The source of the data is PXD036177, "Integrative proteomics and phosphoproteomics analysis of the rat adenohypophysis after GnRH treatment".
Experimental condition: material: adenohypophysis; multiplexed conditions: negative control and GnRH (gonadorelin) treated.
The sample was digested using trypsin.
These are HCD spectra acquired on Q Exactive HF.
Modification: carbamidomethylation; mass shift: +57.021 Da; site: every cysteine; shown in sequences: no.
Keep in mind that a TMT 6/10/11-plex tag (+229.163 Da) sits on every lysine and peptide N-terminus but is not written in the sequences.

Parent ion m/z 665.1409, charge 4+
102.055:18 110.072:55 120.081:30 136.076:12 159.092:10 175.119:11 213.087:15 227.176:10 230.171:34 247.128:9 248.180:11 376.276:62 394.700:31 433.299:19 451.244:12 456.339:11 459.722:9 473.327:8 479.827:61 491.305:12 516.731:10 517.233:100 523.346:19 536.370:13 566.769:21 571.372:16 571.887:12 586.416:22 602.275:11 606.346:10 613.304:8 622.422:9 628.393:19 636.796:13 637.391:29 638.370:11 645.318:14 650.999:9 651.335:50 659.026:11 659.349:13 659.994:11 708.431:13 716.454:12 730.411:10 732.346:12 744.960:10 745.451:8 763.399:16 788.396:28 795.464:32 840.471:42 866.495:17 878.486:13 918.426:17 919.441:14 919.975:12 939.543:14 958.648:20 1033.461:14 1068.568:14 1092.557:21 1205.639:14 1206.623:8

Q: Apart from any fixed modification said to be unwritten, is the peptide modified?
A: Yes, this peptide has deamidation on N3.

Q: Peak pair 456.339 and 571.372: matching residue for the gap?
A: The spacing comes out at 115.033. That corresponds to asparagine (N) with deamidation, residue mass 115.027.

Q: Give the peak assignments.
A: 102.055 -> immonium E, 230.171 -> whole tag, 376.276 -> y1, 456.339 -> b2, 479.827 -> y4++, 536.370 -> y5++, 571.372 -> b3, 571.887 -> y6++, 622.422 -> y7++, 628.393 -> b4, 716.454 -> y9++, 744.960 -> y10++, 840.471 -> b6, 939.543 -> b7, 958.648 -> y4, 1068.568 -> b8

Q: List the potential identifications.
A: LLN(deam)GPDVETGTSTAIPQKK
Conf.: 99%

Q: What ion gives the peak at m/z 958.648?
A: The peak at m/z 958.648 is assigned to y4, which represents the last 4 residues (PQKK), charge 1+.

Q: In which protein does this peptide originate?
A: Putative divalent cation/proton antiporter TMEM165 (Tmem165, Q4V899), residues 209 to 227.